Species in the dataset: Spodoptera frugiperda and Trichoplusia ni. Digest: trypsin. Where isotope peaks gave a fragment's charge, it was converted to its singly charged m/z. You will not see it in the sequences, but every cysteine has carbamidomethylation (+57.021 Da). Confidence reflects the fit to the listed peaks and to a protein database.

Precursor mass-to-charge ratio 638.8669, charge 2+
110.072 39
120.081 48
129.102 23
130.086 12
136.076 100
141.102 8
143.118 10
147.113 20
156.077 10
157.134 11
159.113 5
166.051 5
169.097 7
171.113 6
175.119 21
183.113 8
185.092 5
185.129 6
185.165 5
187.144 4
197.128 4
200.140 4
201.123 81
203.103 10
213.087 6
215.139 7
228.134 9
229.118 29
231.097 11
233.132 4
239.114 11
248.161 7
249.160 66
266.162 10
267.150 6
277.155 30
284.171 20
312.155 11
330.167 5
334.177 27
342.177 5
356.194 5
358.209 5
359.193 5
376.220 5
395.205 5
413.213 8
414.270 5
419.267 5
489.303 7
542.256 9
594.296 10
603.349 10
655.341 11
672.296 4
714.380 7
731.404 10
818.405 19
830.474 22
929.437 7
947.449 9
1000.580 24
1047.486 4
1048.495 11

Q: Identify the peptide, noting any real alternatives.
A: YLGIVQNLQTK
Assignment confidence: 99%

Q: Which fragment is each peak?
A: 147.11 -> y1, 248.16 -> y2, 376.22 -> y3, 489.30 -> y4, 603.35 -> y5, 731.40 -> y6, 830.47 -> y7, 1000.58 -> y9, 277.16 -> b2, 334.18 -> b3, 129.10 -> y1-H2O, 130.09 -> y1-NH3, 358.21 -> y3-H2O, 359.19 -> y3-NH3, 714.38 -> y6-NH3, 249.16 -> a2, 342.18 -> int(VQN), 356.19 -> int(QNL), 136.08 -> Imm-Y